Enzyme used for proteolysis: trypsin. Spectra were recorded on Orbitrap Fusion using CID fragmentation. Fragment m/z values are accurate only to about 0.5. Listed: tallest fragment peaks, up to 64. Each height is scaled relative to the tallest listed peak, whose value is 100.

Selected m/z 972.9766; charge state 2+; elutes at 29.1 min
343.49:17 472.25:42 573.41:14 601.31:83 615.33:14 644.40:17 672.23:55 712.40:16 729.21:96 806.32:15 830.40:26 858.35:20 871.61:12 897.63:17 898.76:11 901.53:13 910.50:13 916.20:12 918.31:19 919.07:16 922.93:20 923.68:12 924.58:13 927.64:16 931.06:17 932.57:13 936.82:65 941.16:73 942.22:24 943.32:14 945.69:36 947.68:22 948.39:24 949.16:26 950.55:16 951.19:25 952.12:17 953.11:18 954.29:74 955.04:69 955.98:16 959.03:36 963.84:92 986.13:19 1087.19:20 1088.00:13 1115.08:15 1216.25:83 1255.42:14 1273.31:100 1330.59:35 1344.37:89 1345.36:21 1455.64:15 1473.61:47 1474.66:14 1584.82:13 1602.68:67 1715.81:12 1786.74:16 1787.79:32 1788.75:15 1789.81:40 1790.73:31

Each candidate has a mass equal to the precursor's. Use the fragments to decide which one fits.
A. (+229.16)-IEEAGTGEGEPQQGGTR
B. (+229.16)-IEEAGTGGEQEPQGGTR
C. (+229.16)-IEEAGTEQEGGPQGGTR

Answer: C
Matched ions (b and y): 12 for A, 14 for B and 18 for C.

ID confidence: very high
Fragment annotation: 472.25 b2; 601.31 b3; 615.33 y6; 672.23 y7 or b4; 729.21 y8 or b5; 830.40 b6; 858.35 y9; 963.84 precursor-H2O²⁺; 986.13 y10; 1087.19 b8; 1088.00 b8 iso1; 1216.25 y12; 1255.42 b10-H2O or y13-H2O; 1273.31 y13; 1330.59 b11; 1344.37 y14; 1345.36 y14 iso1; 1473.61 y15; 1474.66 y15 iso1; 1602.68 y16